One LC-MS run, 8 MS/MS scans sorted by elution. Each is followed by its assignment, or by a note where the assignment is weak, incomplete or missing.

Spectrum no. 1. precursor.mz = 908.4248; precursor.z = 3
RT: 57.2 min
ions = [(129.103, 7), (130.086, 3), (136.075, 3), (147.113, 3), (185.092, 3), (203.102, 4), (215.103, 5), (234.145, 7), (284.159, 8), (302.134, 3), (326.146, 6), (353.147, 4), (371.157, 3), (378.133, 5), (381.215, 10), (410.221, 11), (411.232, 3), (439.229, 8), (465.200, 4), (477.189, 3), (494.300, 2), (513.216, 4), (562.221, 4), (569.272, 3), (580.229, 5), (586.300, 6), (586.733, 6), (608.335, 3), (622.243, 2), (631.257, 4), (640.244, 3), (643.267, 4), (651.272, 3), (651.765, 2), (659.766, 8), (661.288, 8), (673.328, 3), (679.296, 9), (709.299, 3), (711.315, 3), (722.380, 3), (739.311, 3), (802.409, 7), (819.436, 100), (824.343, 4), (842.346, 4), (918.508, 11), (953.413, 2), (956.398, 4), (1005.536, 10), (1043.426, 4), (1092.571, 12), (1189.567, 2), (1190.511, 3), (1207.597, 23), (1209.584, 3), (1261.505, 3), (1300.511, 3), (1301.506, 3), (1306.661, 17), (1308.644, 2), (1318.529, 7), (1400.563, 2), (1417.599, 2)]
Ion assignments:
* 147.11 = y1 +K
* 234.15 = y2 +S
* 381.22 = y3 +F
* 494.30 = y4 +L
* 608.34 = y5 +N
* 722.38 = y6 +N
* 819.44 = y7 +P
* 410.22 = y7(2+)
* 918.51 = y8 +V
* 1005.54 = y9 +S
* 1092.57 = y10 +S
* 1207.60 = y11 +D
* 1306.66 = y12 +V
* 203.10 = b2 +TT
* 465.20 = b4 +VM(diox)
* 580.23 = b5 +D
* 679.30 = b6 +V
* 956.40 = b8 +YN
* 1043.43 = b9 +S
* 1261.51 = b11 +M(ox)A
* 1318.53 = b12 +G
* 1417.60 = b13 +V
* 129.10 = y1-H2O
* 130.09 = y1-NH3
* 802.41 = y7-NH3
* 185.09 = b2-H2O
* 284.16 = b3-H2O
* 562.22 = b5-H2O
* 661.29 = b6-H2O
* 824.34 = b7-H2O
* 1300.51 = b12-H2O
* 1301.51 = b12-NH3
* 1400.56 = b13-NH3
* 215.10 = DV internal
* 302.13 = VDS internal
* 326.15 = PNN internal
* 378.13 = VM(diox)D internal
* 439.23 = PNNL internal
* 586.30 = PNNLF internal
* 673.33 = PNNLFS internal
* 136.08 = imm Y
ID: TTVM(diox)DVYNSM(ox)AGVVDSSVPNNLFSK
Conf.: 0.90
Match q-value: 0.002 | Precursor neutral mass: 2722.253 Da

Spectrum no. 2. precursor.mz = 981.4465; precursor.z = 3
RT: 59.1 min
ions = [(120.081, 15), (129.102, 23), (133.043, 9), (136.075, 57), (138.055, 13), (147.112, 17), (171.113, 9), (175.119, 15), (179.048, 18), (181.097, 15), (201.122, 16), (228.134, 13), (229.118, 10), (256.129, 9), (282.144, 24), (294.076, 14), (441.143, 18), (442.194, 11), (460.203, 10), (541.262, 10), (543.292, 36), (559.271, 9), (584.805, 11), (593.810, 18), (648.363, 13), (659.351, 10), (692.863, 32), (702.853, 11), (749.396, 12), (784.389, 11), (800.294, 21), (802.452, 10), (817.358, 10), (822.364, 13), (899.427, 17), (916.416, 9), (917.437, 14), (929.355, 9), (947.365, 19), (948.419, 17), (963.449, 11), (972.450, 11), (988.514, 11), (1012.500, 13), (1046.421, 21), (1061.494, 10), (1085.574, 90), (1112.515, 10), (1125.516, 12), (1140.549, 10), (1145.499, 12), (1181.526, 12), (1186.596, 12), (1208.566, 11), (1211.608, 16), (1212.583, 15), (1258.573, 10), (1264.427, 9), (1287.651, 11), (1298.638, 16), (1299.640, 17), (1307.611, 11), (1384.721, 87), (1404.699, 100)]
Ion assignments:
* 175.12 = y1 +R
* 802.45 = y6
* 988.51 = y8 +GE
* 1085.57 = y9 +P
* 543.29 = y9(2+)
* 593.81 = y10(2+) +T
* 1287.65 = y11 +T
* 1384.72 = y12 +P
* 692.86 = y12(2+)
* 749.40 = y13(2+) +L
* 584.81 = y10-H2O(2+)
* 1264.43 = b12-NH3
* 133.04 = a1
* 256.13 = TPG internal
* 136.08 = imm Y
ID: C(cam)TDNGDGSC(cam)NISYLPTTPGEYTIHIR isolated at M+1
Conf.: 0.55
Runners-up: C(cam)TDNGDGSC(cam)N(deam)ISYLPTTPGEYTIHIR, probability 0.25; C(cam)TDN(deam)GDGSC(cam)NISYLPTTPGEYTIHIR, probability 0.10
Deamidation and a 13C precursor both add about 1 Da.
Precursor neutral mass: 2941.318 Da (M+1 peak)

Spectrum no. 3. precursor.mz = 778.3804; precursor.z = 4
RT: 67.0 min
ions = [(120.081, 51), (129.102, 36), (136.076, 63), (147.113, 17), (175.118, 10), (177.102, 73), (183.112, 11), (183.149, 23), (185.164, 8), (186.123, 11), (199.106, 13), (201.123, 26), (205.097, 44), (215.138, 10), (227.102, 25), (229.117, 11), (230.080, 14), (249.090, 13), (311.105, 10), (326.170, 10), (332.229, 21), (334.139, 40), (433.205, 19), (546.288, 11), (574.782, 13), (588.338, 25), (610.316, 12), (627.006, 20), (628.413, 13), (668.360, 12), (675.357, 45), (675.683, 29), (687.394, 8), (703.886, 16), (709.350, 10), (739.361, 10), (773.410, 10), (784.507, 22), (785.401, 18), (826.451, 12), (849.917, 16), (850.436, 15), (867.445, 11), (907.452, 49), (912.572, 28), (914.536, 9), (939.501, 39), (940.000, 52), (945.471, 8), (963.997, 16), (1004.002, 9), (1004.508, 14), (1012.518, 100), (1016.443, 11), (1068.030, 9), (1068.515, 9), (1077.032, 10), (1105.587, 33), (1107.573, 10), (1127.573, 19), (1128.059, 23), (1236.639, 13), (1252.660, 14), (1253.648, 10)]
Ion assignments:
* 147.11 = y1 +K
* 332.23 = y3 +GK
* 610.32 = y5 +YD
* 739.36 = y6 +E
* 867.45 = y7 +K
* 1236.64 = y10 +QQL
* 668.36 = y11(2+) +V
* 703.89 = y12(2+) +A
* 907.45 = y15(2+) +DEY
* 964.00 = y16(2+) +I
* 1012.52 = y17(2+) +P
* 675.36 = y17(3+)
* 1077.03 = y18(2+) +E
* 1127.57 = y19(2+) +T
* 205.10 = b2 +GF
* 334.14 = b3 +E
* 433.21 = b4 +V
* 546.29 = b5 +L
* 709.35 = b6 +Y
* 129.10 = y1-H2O
* 850.44 = y7-NH3
* 1004.00 = y17-NH3(2+)
* 1068.03 = y18-H2O(2+)
* 1068.52 = y18-NH3(2+)
* 177.10 = a2
* 186.12 = GK internal
* 199.11 = EP-CO internal
* 201.12 = EV-CO internal
* 227.10 = EP internal
* 229.12 = EV internal
* 249.09 = M(ox)T internal
* 311.11 = YM(ox) internal
* 326.17 = PID internal
* 120.08 = imm F
* 136.08 = imm Y
* 1004.51 = y17-NH3(2+) isotope
ID: GFEVLYM(ox)TEPIDEYAVQQLKEYDGKK isolated at M+1
Conf.: 0.99
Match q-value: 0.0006 | Precursor neutral mass: 3109.492 Da (M+1 peak)

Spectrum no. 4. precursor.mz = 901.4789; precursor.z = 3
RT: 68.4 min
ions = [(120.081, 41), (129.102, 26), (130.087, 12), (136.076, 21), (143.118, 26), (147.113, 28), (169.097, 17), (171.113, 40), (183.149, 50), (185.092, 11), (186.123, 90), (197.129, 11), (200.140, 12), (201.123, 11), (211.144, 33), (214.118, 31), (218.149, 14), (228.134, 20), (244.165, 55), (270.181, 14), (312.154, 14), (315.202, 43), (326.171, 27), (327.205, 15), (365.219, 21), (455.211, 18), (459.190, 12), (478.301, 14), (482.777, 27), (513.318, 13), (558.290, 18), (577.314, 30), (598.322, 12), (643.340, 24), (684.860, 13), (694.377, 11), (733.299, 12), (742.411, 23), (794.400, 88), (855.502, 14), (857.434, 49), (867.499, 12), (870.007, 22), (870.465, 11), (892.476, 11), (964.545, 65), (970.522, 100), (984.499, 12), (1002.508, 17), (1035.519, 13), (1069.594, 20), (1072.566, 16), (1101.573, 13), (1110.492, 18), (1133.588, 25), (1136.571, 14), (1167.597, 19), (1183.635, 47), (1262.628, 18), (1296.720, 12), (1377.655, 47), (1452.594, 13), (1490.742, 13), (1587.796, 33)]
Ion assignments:
* 147.11 = y1 +K
* 244.17 = y2 +P
* 315.20 = y3 +A
* 643.34 = y6 +NDV
* 742.41 = y7 +V
* 857.43 = y8 +D
* 970.52 = y9 +L
* 1069.59 = y10 +V
* 1183.64 = y11 +N
* 1296.72 = y12 +I
* 171.11 = b2 +AV
* 270.18 = b3 +V
* 327.21 = b4 +G
* 1002.51 = b11
* 1101.57 = b12 +V
* 129.10 = y1-H2O
* 130.09 = y1-NH3
* 598.32 = b7-H2O
* 984.50 = b11-H2O
* 143.12 = a2
ID: AVVGSTTLGSEVTTTINVLDVNDVAPK isolated at M+2
Conf.: 0.90
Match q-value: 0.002 | Precursor neutral mass: 2701.415 Da (M+2 peak)

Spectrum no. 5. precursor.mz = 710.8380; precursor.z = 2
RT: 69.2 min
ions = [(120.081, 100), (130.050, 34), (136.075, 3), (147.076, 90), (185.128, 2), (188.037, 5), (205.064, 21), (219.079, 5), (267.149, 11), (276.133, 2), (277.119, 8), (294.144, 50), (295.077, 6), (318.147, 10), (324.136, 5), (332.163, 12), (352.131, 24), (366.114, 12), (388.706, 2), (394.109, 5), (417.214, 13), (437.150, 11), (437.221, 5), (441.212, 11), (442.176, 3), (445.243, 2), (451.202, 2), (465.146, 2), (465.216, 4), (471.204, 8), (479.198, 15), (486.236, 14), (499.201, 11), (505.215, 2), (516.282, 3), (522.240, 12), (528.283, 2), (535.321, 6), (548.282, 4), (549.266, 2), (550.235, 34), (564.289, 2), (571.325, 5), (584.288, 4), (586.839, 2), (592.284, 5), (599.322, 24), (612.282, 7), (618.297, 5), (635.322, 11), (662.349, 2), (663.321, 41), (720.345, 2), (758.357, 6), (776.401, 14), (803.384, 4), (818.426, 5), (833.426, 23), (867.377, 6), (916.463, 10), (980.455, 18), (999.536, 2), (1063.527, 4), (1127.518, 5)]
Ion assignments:
* 147.08 = y1 +Q
* 294.14 = y2 +F
* 441.21 = y3 +F
* 758.36 = y6 +IGM(ox)
* 185.13 = b2 +LA
* 479.20 = b4 +MM(diox)
* 550.24 = b5 +A
* 663.32 = b6 +I
* 776.40 = b7 +I
* 833.43 = b8 +G
* 980.46 = b9 +M(ox)
* 1127.52 = b10 +F
* 130.05 = y1-NH3
* 276.13 = y2-H2O
* 277.12 = y2-NH3
* 916.46 = b9-CH4SO
* 1063.53 = b10-CH4SO
* 451.20 = a4
* 522.24 = a5
* 635.32 = a6
* 205.06 = GM(ox) internal
* 295.08 = MM(diox) internal
* 318.15 = IGM(ox) internal
* 352.13 = GM(ox)F internal
* 366.11 = AMM(diox) internal
* 437.15 = AMM(diox)A internal
* 442.18 = M(ox)FF internal
* 465.22 = IGM(ox)F internal
* 499.20 = GM(ox)FF internal
* 120.08 = imm F
ID: LAMM(diox)AIIGM(ox)FFQ
Conf.: 0.55
Runners-up: LAM(diox)MAIIGM(ox)FFQ, probability 0.35
These differ only in where the modification sits.
Precursor neutral mass: 1419.661 Da

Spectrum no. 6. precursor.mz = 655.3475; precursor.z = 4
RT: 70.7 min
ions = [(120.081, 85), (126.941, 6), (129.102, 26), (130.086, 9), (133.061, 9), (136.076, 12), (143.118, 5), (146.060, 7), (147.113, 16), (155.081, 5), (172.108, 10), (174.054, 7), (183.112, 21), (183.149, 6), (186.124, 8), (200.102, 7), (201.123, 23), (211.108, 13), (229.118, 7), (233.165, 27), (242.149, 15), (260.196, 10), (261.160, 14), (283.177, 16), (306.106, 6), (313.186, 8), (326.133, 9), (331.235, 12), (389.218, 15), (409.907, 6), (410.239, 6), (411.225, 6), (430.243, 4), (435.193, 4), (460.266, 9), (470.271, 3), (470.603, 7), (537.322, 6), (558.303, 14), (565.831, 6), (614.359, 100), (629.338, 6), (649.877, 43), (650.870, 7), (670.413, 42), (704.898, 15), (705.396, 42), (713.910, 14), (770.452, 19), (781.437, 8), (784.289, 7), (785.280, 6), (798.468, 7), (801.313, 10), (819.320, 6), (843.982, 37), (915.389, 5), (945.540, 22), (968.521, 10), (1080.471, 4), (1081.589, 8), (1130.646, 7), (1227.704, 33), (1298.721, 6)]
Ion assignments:
* 147.11 = y1 +K
* 260.20 = y2 +L
* 331.24 = y3 +A
* 670.41 = y6 +PLE
* 798.47 = y7 +Q
* 945.54 = y8 +F
* 537.32 = y9(2+) +K
* 1130.65 = y10 +G
* 565.83 = y10(2+)
* 1227.70 = y11 +P
* 614.36 = y11(2+)
* 409.91 = y11(3+)
* 649.88 = y12(2+) +A
* 713.91 = y13(2+) +Q
* 770.45 = y14(2+) +L
* 843.98 = y15(2+) +F
* 229.12 = b2 +EV
* 819.32 = b7
* 129.10 = y1-H2O
* 130.09 = y1-NH3
* 781.44 = y7-NH3
* 704.90 = y13-H2O(2+)
* 705.40 = y13-NH3(2+)
* 211.11 = b2-H2O
* 326.13 = b3-H2O
* 801.31 = b7-H2O
* 915.39 = b8-NH3
* 201.12 = a2
* 155.08 = PG internal
* 172.11 = QA-CO internal
* 186.12 = GK internal
* 200.10 = QA internal
* 233.17 = IF-CO internal
* 242.15 = LQ internal
* 261.16 = IF internal
* 283.18 = PGK internal
* 306.11 = DW(kyn) internal
* 313.19 = LQA internal
* 389.22 = FLQ internal
* 410.24 = LQAP internal
* 411.23 = PLEA internal
* 430.24 = PGKF internal
* 558.30 = PGKFQ internal
* 120.08 = imm F
ID: EVDW(kyn)NNGIFLQAPGKFQPLEALK
Conf.: 0.85
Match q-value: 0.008 | Precursor neutral mass: 2617.361 Da

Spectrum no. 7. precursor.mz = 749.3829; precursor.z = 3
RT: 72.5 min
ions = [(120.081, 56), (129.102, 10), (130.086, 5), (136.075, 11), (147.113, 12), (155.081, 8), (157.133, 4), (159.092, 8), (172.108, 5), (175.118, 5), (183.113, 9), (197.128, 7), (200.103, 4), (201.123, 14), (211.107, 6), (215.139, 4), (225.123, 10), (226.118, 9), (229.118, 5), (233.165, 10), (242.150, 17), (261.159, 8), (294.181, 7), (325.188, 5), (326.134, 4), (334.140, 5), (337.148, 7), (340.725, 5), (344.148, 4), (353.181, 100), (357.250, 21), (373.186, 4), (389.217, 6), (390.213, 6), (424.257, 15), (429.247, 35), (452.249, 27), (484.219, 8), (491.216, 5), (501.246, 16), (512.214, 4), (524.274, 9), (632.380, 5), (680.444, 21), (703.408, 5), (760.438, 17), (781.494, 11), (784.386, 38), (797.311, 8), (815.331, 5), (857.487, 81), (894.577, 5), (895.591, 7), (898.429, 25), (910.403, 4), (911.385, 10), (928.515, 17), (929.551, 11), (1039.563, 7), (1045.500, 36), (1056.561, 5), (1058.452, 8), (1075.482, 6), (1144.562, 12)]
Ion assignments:
* 147.11 = y1 +K
* 357.25 = y3 +PL
* 632.38 = y5 +FQ
* 703.41 = y6 +A
* 760.44 = y7 +G
* 857.49 = y8 +P
* 429.25 = y8(2+)
* 229.12 = b2 +EV
* 344.15 = b3 +D
* 815.33 = b7
* 1075.48 = b9 +IF
* 129.10 = y1-H2O
* 130.09 = y1-NH3
* 211.11 = b2-H2O
* 326.13 = b3-H2O
* 512.21 = b4-H2O
* 910.40 = b8-H2O
* 911.39 = b8-NH3
* 1058.45 = b9-NH3
* 201.12 = a2
* 226.12 = APG internal
* 373.19 = FQP internal
* 501.25 = PGAFQ internal
* 120.08 = imm F
* 159.09 = imm W
ID: EVDWNNGIFLQ(deam)APGAFQPLK isolated at M+1
Conf.: 0.65
Runners-up: EVDWNNGIFLQAPGAFQPLK isolated at M+2, probability 0.15; EVDWNN(deam)GIFLQAPGAFQPLK isolated at M+1, probability 0.05
Deamidation and a 13C precursor both add about 1 Da.
Precursor neutral mass: 2245.127 Da (M+1 peak)

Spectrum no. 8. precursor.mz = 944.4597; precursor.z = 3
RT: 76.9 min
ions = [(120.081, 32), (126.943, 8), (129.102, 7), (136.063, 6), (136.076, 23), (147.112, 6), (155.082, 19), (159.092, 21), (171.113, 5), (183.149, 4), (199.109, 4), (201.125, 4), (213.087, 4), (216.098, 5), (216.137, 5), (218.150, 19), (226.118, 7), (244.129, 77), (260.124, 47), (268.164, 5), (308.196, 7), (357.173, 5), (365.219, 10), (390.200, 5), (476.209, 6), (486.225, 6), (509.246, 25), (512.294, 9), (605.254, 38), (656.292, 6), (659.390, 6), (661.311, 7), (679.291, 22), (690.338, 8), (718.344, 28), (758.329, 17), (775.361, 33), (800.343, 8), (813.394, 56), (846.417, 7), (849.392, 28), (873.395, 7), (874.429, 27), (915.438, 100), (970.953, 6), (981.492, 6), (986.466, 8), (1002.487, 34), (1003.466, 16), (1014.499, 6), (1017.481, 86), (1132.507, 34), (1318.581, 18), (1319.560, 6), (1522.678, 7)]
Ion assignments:
* 147.11 = y1 +K
* 218.15 = y2 +A
* 390.20 = y4 +GD
* 679.29 = y7 +SSD
* 849.39 = y9 +GL
* 1017.48 = y11 +PA
* 509.25 = y11(2+)
* 1132.51 = y12 +D
* 1318.58 = y13 +W
* 1522.68 = y15 +GF
* 915.44 = y18(2+) +PPL
* 476.21 = b4
* 605.25 = b5 +E
* 718.34 = b6 +L
* 775.36 = b7 +G
* 874.43 = b8 +V
* 1002.49 = b9 +Q
* 129.10 = y1-H2O
* 201.13 = y2-NH3
* 970.95 = y19-NH3(2+)
* 758.33 = b7-NH3
* 171.11 = LG internal
* 213.09 = DP internal
* 226.12 = QP internal
* 268.16 = PLG internal
* 308.20 = PPL internal
* 357.17 = NEL internal
* 365.22 = PPLG internal
* 120.08 = imm F
* 159.09 = imm W
ID: AFE(me)NELGVQPPLGFWDPAGLSSDGDAK
Conf.: 0.65
Runners-up: AFENE(me)LGVQPPLGFWDPAGLSSDGDAK, probability 0.20
These differ only in where the modification sits.
Precursor neutral mass: 2830.357 Da

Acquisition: Protein digestion was performed with trypsin. For these spectra the fragmentation method was HCD.